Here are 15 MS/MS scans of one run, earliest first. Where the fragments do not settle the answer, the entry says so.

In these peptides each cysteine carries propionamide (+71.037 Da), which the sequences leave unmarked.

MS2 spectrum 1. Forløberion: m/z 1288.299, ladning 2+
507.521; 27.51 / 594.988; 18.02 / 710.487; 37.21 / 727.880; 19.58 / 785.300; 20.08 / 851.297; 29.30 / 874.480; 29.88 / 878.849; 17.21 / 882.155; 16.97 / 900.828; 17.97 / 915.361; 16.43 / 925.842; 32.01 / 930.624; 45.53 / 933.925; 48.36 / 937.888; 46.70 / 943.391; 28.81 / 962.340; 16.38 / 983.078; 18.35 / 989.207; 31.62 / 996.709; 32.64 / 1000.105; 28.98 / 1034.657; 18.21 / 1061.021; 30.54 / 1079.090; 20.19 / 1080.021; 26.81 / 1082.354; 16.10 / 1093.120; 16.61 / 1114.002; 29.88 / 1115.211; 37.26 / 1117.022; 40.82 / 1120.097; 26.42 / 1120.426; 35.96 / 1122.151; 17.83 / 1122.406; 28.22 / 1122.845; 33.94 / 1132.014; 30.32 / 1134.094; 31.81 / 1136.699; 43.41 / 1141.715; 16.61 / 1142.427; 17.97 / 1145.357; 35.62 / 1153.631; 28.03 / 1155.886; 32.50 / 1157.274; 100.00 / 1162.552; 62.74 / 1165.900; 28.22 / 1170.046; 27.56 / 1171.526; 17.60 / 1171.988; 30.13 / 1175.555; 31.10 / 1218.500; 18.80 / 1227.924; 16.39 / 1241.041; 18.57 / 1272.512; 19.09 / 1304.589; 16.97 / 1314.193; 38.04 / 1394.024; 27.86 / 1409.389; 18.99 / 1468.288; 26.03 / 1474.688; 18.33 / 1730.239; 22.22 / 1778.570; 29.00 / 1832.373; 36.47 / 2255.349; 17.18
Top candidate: not identified

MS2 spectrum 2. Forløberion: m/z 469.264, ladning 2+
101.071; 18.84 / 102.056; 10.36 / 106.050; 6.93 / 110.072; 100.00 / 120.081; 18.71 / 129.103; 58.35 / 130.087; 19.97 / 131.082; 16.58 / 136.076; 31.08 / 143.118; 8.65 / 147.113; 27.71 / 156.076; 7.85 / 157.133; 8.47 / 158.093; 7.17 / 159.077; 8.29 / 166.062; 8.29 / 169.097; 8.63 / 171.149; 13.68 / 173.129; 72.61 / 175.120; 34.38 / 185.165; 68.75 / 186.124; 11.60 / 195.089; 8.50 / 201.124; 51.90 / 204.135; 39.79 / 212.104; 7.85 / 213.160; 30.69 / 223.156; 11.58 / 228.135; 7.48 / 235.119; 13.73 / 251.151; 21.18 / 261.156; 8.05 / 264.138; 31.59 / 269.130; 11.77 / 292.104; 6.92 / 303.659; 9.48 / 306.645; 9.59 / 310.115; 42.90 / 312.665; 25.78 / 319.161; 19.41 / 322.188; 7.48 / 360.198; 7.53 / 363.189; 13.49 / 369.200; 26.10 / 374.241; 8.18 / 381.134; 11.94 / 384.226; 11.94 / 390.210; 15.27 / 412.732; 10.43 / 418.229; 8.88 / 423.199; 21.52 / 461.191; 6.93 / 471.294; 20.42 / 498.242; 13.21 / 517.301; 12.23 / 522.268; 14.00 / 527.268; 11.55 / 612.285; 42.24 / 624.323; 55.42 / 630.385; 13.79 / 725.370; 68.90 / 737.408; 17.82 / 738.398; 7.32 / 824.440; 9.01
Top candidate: LVINEHGR
Match probability: 95%
Alternatives: nothing close
Assigned peaks: 102.056 -> immonium E, 110.072 -> immonium H, 158.093 -> y1-NH3+, 175.120 -> y1+, 185.165 -> a2+, 213.160 -> b2+, 306.645 -> y5++, 363.189 -> y6++, 369.200 -> y3+, 498.242 -> y4+, 612.285 -> y5+, 725.370 -> y6+, 824.440 -> y7+

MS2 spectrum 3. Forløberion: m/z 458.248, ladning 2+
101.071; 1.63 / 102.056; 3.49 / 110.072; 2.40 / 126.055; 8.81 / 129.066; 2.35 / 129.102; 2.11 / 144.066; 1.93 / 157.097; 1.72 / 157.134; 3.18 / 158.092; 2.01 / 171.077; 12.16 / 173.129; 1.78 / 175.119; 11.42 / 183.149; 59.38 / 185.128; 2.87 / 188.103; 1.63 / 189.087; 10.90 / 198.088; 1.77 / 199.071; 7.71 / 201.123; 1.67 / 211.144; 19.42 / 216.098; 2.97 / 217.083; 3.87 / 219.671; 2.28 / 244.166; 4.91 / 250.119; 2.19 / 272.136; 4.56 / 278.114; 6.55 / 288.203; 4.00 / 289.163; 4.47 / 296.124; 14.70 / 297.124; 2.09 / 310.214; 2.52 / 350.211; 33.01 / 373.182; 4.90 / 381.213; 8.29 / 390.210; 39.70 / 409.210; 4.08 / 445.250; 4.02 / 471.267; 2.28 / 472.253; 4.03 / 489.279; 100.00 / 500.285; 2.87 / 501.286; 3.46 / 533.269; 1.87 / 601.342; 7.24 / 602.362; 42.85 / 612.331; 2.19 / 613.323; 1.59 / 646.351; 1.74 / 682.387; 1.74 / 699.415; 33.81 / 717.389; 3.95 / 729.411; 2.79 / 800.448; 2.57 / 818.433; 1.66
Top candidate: ESPIVTNR
Match probability: 98%
Alternatives: nothing close
Assigned peaks: 102.056 -> a1+, 158.092 -> y1-NH3+, 173.129 -> int(VT-CO), 175.119 -> y1+, 183.149 -> int(PI-CO), 188.103 -> int(TN-CO), 189.087 -> a2+, 198.088 -> int(TN-H2O), 199.071 -> b2-H2O+, 201.123 -> int(VT), 211.144 -> int(PI), 216.098 -> int(TN), 217.083 -> b2+, 272.136 -> y2-NH3+, 289.163 -> y2+, 296.124 -> b3-H2O+, 310.214 -> int(PIV), 350.211 -> y6++, 373.182 -> y3-NH3+, 390.210 -> y3+, 409.210 -> b4-H2O+, 471.267 -> y4-H2O+, 472.253 -> y4-NH3+, 489.279 -> y4+, 602.362 -> y5+, 682.387 -> y6-NH3+, 699.415 -> y6+

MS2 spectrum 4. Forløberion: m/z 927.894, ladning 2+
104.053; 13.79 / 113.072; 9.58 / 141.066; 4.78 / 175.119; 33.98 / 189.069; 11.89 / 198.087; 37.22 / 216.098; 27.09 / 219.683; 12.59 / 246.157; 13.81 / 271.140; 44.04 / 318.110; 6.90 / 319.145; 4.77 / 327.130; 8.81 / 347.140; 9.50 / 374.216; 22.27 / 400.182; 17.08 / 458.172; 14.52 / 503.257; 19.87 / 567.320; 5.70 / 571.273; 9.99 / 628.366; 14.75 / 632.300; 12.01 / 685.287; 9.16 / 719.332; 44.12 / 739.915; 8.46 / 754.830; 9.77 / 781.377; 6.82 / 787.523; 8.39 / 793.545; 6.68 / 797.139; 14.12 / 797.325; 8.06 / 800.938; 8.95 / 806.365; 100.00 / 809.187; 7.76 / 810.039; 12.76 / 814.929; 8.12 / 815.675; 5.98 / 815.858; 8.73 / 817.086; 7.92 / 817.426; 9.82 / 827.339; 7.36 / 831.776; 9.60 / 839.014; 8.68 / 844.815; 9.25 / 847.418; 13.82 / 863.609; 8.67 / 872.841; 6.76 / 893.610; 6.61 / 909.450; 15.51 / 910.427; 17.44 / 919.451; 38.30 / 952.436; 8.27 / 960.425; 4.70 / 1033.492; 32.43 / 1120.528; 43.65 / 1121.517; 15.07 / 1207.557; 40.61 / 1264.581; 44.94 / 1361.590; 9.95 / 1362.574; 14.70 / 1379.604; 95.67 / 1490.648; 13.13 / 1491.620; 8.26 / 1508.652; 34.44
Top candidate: unassigned

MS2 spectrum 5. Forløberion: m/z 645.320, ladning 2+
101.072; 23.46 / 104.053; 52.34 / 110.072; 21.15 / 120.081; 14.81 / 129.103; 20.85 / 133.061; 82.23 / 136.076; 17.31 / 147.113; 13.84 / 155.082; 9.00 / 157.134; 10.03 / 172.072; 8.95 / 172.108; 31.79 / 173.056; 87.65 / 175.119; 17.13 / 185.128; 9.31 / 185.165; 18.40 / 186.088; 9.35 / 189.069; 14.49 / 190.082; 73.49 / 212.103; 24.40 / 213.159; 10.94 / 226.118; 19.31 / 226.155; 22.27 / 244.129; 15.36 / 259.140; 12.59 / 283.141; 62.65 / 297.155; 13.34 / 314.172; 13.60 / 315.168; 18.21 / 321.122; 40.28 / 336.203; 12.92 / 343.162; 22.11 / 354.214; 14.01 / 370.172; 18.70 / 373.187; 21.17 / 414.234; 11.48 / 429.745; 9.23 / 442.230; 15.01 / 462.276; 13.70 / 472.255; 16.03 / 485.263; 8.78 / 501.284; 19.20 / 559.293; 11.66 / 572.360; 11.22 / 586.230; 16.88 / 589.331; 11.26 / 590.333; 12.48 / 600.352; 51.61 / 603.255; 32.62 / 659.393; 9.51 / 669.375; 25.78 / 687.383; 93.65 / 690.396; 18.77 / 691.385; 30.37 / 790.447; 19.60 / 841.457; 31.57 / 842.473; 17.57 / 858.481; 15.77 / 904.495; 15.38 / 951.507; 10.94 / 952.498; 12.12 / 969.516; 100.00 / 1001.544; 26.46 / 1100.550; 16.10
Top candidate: no peptide assigned

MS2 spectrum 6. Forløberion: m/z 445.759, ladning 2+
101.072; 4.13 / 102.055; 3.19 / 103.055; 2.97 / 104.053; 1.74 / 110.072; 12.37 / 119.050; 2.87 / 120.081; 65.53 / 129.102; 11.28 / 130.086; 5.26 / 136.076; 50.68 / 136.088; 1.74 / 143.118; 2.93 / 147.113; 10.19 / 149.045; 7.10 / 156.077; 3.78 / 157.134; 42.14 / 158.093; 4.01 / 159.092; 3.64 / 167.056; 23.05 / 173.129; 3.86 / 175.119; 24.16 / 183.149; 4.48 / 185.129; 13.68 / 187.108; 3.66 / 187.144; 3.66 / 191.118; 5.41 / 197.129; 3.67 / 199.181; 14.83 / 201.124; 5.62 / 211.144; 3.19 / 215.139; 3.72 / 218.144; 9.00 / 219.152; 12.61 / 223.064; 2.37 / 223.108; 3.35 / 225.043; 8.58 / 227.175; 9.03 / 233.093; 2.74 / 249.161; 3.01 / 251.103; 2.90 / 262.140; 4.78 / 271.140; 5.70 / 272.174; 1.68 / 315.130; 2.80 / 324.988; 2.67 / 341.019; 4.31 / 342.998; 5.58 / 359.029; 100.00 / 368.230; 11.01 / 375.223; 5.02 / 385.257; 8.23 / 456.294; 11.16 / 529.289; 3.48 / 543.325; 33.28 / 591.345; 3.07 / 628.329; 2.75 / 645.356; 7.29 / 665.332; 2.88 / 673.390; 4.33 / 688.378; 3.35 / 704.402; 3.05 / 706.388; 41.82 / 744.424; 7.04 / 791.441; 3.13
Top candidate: ALYSAPIR
Match probability: 90%
Alternatives: nothing close
Assigned peaks: 136.076 -> immonium Y, 157.134 -> a2+, 158.093 -> y1-NH3+, 175.119 -> y1+, 185.129 -> b2+, 368.230 -> y3-NH3+, 385.257 -> y3+, 456.294 -> y4+, 543.325 -> y5+, 688.378 -> y6-H2O+, 706.388 -> y6+

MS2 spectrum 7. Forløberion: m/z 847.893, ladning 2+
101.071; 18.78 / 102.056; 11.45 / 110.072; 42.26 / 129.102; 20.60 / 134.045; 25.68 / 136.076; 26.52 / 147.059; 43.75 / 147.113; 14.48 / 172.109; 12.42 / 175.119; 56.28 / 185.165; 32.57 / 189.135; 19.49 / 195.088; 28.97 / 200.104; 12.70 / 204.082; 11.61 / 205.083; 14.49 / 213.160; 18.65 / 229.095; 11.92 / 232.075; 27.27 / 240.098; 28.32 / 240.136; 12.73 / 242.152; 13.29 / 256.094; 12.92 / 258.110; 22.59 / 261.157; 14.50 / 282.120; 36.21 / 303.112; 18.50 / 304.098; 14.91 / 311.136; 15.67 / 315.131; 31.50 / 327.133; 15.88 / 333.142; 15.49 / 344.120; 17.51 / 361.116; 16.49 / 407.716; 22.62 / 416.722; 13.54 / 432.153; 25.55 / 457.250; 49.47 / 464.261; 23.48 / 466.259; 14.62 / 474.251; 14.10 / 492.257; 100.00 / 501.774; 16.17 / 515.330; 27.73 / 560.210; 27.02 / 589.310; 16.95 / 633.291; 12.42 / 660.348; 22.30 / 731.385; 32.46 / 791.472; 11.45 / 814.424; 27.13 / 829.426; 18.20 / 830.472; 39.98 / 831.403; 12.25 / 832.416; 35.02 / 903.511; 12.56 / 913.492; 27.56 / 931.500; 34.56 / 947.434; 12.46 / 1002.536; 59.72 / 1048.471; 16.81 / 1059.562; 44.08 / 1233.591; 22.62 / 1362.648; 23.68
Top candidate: no reliable match

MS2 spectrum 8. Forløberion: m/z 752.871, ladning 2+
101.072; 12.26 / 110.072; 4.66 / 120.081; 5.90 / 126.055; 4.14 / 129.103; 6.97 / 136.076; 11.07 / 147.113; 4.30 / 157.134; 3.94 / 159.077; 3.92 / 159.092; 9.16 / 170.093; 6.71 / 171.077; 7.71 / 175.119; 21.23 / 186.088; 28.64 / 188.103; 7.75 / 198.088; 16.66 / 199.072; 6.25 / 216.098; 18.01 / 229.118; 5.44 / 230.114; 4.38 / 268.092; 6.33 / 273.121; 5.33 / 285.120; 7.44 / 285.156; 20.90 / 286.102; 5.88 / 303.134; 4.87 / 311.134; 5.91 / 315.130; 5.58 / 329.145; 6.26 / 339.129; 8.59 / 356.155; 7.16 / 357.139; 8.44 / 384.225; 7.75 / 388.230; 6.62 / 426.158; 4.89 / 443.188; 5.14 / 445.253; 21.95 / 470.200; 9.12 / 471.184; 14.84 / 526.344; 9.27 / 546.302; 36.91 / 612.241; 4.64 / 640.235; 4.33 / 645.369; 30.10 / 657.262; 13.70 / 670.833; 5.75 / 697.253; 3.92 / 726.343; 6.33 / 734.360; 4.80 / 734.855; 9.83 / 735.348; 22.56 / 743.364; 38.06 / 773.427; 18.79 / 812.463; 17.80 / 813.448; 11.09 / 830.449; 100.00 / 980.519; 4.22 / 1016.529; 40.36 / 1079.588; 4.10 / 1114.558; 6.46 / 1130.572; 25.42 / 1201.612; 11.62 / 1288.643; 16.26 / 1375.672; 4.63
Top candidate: no reliable match

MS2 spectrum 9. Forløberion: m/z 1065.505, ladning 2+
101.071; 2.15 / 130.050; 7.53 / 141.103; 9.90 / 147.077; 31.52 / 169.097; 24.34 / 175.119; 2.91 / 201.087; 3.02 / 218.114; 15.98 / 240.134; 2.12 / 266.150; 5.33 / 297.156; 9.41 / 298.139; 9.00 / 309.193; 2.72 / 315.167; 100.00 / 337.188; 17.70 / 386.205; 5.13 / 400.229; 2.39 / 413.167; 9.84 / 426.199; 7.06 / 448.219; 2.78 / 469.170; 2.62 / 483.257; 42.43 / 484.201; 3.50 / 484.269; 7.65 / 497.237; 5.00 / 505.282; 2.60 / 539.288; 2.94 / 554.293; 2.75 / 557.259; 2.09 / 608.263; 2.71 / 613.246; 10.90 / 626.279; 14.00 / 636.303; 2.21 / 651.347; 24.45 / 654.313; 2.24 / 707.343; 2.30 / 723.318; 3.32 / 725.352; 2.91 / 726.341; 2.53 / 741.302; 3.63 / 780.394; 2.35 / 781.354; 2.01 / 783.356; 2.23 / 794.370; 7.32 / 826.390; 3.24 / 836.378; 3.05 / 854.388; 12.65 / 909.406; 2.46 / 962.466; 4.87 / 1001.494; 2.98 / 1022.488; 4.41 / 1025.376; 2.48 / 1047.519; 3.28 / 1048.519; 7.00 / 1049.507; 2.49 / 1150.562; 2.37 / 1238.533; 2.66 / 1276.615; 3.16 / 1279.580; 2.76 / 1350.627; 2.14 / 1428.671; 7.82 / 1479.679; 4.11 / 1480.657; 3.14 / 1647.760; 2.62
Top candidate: not identified

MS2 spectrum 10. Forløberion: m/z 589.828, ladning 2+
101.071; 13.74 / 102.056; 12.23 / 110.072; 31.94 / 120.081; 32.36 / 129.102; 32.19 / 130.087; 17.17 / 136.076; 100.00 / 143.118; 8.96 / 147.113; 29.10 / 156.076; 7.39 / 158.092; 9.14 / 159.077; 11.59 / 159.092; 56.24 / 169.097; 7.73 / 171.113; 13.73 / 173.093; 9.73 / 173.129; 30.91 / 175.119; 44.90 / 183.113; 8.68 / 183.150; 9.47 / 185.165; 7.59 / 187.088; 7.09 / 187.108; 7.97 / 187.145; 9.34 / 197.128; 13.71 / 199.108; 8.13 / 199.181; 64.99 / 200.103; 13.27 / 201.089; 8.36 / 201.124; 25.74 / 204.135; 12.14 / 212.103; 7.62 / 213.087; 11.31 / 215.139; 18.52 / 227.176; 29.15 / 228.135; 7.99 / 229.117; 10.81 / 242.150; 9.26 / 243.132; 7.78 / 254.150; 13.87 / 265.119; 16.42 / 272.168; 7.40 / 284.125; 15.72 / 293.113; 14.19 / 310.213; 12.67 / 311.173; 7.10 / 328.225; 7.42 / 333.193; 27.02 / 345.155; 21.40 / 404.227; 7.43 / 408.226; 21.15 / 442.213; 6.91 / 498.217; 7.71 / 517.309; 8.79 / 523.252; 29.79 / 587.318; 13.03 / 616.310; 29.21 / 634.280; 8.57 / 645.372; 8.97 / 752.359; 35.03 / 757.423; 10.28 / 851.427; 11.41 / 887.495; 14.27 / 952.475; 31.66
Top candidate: unknown

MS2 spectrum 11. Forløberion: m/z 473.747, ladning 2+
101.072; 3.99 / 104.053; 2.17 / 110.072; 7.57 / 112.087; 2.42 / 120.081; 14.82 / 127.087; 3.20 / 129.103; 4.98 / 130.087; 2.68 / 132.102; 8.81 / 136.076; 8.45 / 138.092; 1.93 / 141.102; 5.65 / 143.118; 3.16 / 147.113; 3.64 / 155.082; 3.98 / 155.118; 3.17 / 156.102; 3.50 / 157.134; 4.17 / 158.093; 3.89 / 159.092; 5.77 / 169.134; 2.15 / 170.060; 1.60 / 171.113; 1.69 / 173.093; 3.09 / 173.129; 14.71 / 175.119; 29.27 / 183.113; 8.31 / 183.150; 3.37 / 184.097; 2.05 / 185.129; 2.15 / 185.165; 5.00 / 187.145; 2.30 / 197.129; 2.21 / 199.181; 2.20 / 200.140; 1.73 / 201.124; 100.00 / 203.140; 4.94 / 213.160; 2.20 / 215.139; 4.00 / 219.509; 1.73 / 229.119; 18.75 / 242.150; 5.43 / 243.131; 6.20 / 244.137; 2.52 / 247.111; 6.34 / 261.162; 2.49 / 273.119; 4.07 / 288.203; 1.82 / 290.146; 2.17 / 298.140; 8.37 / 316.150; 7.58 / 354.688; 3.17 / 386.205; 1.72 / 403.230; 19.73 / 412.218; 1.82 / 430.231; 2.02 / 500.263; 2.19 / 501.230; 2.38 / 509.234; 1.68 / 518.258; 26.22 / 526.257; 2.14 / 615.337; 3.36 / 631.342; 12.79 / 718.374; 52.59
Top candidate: DLSIDLDR
Match probability: 95%
Alternatives: nothing close
Assigned peaks: 112.087 -> immonium R-NH3, 158.093 -> y1-NH3+, 175.119 -> y1+, 201.124 -> a2+, 229.119 -> b2+, 273.119 -> y2-NH3+, 290.146 -> y2+, 298.140 -> b3-H2O+, 316.150 -> b3+, 386.205 -> y3-NH3+, 403.230 -> y3+, 501.230 -> y4-NH3+, 518.258 -> y4+, 526.257 -> b5-H2O+, 631.342 -> y5+, 718.374 -> y6+

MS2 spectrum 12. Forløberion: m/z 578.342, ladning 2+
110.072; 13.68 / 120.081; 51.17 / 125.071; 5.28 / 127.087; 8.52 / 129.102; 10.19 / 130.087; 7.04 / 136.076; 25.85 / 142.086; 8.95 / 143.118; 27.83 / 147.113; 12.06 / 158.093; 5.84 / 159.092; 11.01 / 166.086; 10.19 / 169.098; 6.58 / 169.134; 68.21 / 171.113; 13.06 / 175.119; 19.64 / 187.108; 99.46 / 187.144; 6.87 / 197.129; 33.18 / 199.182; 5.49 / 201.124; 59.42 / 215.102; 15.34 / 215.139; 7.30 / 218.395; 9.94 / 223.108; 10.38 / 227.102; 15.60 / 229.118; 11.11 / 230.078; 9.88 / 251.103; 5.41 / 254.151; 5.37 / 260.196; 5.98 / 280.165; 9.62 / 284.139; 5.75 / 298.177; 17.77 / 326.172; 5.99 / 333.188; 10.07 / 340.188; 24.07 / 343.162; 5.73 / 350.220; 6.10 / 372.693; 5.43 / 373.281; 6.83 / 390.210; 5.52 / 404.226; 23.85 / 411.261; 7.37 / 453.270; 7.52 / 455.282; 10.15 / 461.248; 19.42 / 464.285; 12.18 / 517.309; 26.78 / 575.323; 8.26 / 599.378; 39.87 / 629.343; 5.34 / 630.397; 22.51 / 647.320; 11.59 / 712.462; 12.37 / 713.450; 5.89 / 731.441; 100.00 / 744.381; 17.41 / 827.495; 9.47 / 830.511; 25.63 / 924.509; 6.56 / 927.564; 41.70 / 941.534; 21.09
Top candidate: DLPVTLLAGTR
Match probability: 99%
Alternatives: nothing close
Assigned peaks: 158.093 -> y1-NH3+, 175.119 -> y1+, 201.124 -> a2+, 229.118 -> b2+, 298.177 -> a3+, 326.172 -> b3+, 333.188 -> y3+, 404.226 -> y4+, 411.261 -> int(LPVT), 455.282 -> y9-H2O++, 464.285 -> y9++, 517.309 -> y5+, 630.397 -> y6+, 731.441 -> y7+, 830.511 -> y8+, 927.564 -> y9+
Likely co-fragmented peptide: DVNDLPELLK, charge 2, m/z 578.32; its peaks: 147.113 -> y1+, 215.102 -> b2+, 260.196 -> y2+, 373.281 -> y3+, 599.378 -> y5+, 712.462 -> y6+, 941.534 -> y8+

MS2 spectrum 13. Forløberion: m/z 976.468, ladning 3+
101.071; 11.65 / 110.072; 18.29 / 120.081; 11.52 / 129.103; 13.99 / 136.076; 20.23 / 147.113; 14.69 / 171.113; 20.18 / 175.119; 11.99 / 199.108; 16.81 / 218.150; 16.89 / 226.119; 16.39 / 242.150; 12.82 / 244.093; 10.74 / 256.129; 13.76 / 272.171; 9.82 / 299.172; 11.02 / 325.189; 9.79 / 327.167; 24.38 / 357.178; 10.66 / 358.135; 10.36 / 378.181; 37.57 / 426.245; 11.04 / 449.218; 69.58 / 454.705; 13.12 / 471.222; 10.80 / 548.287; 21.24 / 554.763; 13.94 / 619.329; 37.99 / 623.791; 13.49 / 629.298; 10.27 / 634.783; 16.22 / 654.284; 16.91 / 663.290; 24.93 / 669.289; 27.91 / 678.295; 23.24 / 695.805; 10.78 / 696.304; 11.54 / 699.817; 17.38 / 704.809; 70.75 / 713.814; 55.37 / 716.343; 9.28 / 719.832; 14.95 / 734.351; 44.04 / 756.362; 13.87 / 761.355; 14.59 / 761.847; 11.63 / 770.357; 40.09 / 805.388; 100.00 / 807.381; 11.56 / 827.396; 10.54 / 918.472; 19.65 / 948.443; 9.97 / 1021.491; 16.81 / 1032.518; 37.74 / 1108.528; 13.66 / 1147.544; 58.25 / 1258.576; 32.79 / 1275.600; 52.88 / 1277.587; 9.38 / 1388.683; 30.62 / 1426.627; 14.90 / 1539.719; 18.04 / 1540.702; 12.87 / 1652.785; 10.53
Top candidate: none found

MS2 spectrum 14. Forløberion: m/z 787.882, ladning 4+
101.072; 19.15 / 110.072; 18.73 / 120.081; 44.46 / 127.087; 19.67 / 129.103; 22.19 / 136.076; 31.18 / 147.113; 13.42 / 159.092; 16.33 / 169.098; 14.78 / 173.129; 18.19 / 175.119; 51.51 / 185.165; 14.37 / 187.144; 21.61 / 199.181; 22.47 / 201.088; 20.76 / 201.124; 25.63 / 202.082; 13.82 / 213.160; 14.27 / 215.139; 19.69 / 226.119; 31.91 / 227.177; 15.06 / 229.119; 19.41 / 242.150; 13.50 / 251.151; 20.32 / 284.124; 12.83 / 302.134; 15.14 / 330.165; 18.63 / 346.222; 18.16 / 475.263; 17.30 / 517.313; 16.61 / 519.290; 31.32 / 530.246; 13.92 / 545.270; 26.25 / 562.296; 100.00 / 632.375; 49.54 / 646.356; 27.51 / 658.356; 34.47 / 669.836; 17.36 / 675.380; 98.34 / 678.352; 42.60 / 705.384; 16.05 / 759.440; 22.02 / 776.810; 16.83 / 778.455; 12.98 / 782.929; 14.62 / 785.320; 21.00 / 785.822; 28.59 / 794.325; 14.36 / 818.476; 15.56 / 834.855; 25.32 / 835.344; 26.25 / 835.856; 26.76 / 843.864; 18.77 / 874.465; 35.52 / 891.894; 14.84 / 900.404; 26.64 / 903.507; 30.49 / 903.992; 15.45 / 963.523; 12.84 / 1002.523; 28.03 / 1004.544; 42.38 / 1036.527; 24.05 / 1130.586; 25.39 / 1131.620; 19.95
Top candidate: no reliable match

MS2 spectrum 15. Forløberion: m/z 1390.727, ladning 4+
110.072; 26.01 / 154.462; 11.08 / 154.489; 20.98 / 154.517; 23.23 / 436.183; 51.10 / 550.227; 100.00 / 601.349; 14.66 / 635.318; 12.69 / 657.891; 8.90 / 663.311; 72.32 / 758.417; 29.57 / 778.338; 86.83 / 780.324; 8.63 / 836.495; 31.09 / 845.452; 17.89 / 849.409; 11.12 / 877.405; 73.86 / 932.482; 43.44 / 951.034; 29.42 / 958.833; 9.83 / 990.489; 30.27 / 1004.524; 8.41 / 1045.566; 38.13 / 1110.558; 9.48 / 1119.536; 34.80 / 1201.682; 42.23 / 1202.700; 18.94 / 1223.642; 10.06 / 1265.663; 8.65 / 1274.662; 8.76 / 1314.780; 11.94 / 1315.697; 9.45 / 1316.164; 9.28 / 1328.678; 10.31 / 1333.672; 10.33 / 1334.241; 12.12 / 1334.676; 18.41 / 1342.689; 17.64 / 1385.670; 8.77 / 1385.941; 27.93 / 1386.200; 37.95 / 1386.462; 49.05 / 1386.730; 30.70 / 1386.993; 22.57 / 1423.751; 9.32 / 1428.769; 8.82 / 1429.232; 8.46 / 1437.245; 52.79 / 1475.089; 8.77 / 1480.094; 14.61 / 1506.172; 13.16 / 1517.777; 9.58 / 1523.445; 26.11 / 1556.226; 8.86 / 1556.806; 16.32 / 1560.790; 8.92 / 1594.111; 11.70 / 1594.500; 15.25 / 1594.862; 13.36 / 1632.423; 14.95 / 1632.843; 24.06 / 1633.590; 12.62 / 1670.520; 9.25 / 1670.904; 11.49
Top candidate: no peptide assigned

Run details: Peptides were produced with trypsin as the protease. The mass spectrometer used for acquisition was Q Exactive.